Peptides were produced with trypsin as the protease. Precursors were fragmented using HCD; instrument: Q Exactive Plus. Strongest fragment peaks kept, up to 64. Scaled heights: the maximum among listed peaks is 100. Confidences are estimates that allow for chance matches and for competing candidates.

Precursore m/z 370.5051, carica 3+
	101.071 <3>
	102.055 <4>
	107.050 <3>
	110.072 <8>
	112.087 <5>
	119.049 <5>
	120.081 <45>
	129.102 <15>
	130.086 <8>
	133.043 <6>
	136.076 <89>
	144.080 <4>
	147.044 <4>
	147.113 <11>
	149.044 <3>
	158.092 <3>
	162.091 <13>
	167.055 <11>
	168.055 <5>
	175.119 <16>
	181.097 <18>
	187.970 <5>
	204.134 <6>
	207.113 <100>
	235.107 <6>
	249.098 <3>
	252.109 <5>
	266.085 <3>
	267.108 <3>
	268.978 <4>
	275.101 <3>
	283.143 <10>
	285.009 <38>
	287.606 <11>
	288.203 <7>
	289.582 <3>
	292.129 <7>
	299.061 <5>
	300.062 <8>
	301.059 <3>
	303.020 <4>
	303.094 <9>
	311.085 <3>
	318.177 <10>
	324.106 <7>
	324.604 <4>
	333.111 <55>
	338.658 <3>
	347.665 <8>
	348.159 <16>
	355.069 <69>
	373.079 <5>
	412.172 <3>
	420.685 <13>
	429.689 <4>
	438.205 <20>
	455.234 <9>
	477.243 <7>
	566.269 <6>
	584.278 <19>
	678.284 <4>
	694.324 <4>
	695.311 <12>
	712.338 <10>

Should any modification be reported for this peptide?
Modifications to report: none.

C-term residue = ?
Residue: lysine (K).

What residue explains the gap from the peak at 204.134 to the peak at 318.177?
The step is 114.043; asparagine (N) has residue mass 114.043 and matches it.

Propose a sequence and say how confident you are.
SFYQEHNGK, probability 99%

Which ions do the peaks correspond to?
immonium Q 101.071, immonium E 102.055, immonium H 110.072, immonium F 120.081, y1-H2O 129.102, y1-NH3 130.086, immonium Y 136.076, y1 147.113, y2 204.134, a2 207.113, b2 235.107, int(EH-H2O) 249.098, int(HN) 252.109, int(EH) 267.108, int(YQ) 292.129, y3 318.177, y6-H2O++ 347.665, y6-NH3++ 348.159, y7-NH3++ 429.689, y7++ 438.205, y4 455.234, y5-H2O 566.269, y5 584.278, y6-H2O 694.324, y6-NH3 695.311, y6 712.338

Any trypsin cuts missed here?
Missed cleavages: none.